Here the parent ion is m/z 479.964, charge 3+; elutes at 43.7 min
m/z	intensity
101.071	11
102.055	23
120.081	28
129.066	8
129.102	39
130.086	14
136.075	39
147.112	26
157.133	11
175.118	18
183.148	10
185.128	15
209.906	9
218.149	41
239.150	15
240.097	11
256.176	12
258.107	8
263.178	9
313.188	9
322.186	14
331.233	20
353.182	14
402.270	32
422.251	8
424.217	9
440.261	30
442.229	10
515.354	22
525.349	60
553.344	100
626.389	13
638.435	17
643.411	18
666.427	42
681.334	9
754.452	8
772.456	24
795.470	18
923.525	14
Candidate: VRPSILEQIAIAK
Chance of being right: 0.99
Elemental formula: C65H116N18O18 | Share of listed intensity explained: 83% | Bond coverage: 10 of 12 | Measured neutral mass: 1436.870 Da | Order not shown by the fragments: V1-R2, P3-S4
Labelled peaks:
m/z 101.071: imm(Q)
m/z 102.055: imm(E)
m/z 120.081: b2-NH3 2+
m/z 129.102: y1-H2O
m/z 130.086: y1-NH3
m/z 147.112: y1
m/z 157.133: int IA-CO
m/z 185.128: int IA
m/z 218.149: y2
m/z 239.150: b2-NH3
m/z 240.097: int EQ-H2O
m/z 256.176: b2
m/z 258.107: int EQ
m/z 313.188: int QIA
m/z 331.233: y3
m/z 402.270: y4
m/z 422.251: b4-H2O
m/z 440.261: b4
m/z 442.229: int EQIA
m/z 515.354: y5
m/z 525.349: a5
m/z 553.344: b5
m/z 626.389: y6-NH3
m/z 638.435: a6
m/z 643.411: y6
m/z 666.427: b6
m/z 772.456: y7
m/z 795.470: b7
m/z 923.525: b8

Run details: Enzyme: trypsin. The peptides were measured on Q Exactive HF.